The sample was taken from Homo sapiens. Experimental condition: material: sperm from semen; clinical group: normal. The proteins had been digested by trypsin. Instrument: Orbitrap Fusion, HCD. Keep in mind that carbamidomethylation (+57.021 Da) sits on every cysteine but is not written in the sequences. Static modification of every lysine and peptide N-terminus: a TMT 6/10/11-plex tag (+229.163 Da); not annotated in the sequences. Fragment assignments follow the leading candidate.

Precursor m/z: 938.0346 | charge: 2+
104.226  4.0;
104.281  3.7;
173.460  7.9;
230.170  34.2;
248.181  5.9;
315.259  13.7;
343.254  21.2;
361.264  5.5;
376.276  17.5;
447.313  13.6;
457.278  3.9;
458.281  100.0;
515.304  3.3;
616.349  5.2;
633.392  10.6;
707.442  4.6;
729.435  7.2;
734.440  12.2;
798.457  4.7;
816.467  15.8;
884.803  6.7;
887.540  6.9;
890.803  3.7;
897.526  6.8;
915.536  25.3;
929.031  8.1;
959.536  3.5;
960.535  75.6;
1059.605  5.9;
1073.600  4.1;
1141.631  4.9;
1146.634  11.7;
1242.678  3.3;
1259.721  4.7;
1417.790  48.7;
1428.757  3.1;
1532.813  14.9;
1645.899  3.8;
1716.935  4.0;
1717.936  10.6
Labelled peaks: 376.276 = y1; 447.313 = y2; 633.392 = y3; 734.440 = y4; 960.535 = y6; 1059.605 = y7; 1146.634 = y8; 1259.721 = y9; 1417.790 = y11; 1532.813 = y12; 343.254 = b1; 458.281 = b2; 515.304 = b3; 616.349 = b4; 729.435 = b5; 816.467 = b6; 915.536 = b7; 1141.631 = b9; 1242.678 = b10; 1428.757 = b11; 798.457 = b6-H2O; 897.526 = b7-H2O; 315.259 = a1; 887.540 = a7; 929.031 = prec-H2O++; 230.170 = whole tag
Assignment: IDGTISVPETWAK (very strong, 99%)
Calculated monoisotopic mass: 1874.0555 Da | Precursor mass error: -0.5 ppm | Explained intensity: 87% | Bond coverage: 11 of 12 | Precursor neutral mass: 1874.055 Da | Order taken from the database: P8-E9